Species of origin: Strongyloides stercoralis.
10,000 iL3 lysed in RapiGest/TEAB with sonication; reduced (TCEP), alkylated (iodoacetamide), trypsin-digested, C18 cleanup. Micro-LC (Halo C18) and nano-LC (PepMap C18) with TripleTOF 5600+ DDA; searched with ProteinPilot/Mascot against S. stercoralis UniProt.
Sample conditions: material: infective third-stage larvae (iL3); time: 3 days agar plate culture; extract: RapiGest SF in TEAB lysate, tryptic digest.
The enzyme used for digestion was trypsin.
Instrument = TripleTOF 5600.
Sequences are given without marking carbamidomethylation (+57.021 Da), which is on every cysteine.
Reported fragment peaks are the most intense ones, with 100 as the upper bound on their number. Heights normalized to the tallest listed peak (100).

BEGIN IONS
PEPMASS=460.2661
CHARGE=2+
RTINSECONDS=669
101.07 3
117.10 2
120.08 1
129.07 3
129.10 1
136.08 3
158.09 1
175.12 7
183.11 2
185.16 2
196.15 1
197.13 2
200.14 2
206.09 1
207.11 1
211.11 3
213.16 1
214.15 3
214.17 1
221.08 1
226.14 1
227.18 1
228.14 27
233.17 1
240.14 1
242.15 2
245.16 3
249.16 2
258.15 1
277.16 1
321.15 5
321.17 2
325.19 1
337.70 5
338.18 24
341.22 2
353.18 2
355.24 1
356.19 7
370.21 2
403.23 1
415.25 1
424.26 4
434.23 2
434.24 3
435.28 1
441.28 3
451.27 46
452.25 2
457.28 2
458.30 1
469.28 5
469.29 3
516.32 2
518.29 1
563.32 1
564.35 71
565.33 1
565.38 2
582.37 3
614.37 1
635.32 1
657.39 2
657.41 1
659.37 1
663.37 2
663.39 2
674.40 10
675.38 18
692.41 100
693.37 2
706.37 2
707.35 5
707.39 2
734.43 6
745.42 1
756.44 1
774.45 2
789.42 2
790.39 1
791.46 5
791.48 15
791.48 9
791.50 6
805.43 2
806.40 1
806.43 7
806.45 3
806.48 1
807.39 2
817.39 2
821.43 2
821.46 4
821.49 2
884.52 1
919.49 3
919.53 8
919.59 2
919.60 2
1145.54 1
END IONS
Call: GAVQILYR
Estimated probability: 90%
Modified residues: none
Calculated monoisotopic mass: 918.5287 Da
Mass error: -12.0 ppm
Precursor neutral mass: 918.518 Da
Stretches of unproven order: G1-A2
Labelled peaks: 692.41 is y_5; 564.35 is y_4; 451.27 is y_3; 228.14 is b_3; 338.18 is y_2; 675.38 is y_5-NH3; 791.48 is y_6; 919.53 is precursor; 356.19 is b_4; 175.12 is y_1; 469.28 is b_5; 321.15 is y_2-NH3; 101.07 is a_2; 582.37 is b_6; 434.24 is y_3-NH3; 214.15 is QI-CO internal; 441.28 is a_5; 129.07 is b_2; 136.08 is imm(Y); 200.14 is a_3; 242.15 is QI internal; 452.25 is b_5-NH3; 774.45 is y_6-NH3; 249.16 is LY-CO internal; 341.22 is VQI internal; 227.18 is IL internal; 277.16 is LY internal; 745.42 is b_7; 565.33 is b_6-NH3; 158.09 is y_1-NH3